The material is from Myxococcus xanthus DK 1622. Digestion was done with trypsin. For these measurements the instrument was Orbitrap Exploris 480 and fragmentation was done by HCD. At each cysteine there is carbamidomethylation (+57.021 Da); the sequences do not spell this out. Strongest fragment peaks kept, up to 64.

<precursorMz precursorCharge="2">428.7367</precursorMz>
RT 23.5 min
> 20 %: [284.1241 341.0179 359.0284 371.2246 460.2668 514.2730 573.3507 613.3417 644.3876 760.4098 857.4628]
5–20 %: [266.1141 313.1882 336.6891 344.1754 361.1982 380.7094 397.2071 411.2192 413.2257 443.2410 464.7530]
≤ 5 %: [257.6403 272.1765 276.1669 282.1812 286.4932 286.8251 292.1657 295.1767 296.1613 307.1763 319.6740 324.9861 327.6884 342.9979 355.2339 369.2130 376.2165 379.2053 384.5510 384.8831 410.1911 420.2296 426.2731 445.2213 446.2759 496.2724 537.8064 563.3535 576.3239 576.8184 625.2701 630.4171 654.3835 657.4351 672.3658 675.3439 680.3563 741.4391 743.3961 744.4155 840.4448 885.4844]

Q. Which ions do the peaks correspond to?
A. 361.1982: y2 +WR, 460.2668: y3 +V, 573.3507: y4 +L, 644.3876: y5 +A, 741.4391: y6 +P, 371.2246: y6(2+), 284.1241: b3 +DPA, 397.2071: b4 +L, 496.2724: b5 +V, 344.1754: y2-17, 443.2410: y3-17, 266.1141: b3-18, 369.2130: a4, 282.1812: int PAL

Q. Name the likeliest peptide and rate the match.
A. DPALVWR
Certainty: 99%
Probable co-eluting peptide: IQLAPFVTHTR, 3+, precursor 428.25. Ions: 276.1669: y2, 355.2339: b3, 413.2257: y3, 426.2731: b4, 514.2730: y4, 613.3417: y5, 760.4098: y6, 857.4628: y7